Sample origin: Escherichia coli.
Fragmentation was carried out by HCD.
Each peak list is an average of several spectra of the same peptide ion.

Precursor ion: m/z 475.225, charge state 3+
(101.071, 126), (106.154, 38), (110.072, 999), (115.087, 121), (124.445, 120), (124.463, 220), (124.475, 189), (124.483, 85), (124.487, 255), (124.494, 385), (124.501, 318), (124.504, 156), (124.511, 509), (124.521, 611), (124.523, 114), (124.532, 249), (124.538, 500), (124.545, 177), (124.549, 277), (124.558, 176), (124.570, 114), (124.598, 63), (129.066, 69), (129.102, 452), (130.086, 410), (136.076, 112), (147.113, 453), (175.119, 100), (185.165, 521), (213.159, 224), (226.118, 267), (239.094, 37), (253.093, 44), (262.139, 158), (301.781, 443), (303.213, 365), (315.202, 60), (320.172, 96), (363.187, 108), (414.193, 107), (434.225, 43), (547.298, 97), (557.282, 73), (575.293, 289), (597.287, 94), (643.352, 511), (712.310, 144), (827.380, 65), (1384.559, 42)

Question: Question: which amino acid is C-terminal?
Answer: Lysine, K.

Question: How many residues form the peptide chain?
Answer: 12 amino acid residues.

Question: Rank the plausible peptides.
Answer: RYPGTHDYATDK - 99%

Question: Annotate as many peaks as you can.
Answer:
110.072: Imm-H
129.102: y1-H2O
130.086: y1-NH3
136.076: Imm-Y
147.113: y1
262.139: y2
320.172: b2
363.187: y3
414.193: b7(2+)
434.225: y4
547.298: a5
557.282: b5-H2O
575.293: b5
597.287: y5
712.310: y6
827.380: b7

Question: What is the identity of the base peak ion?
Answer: m/z 110.072 is due to Imm-H, that is, the immonium ion of histidine.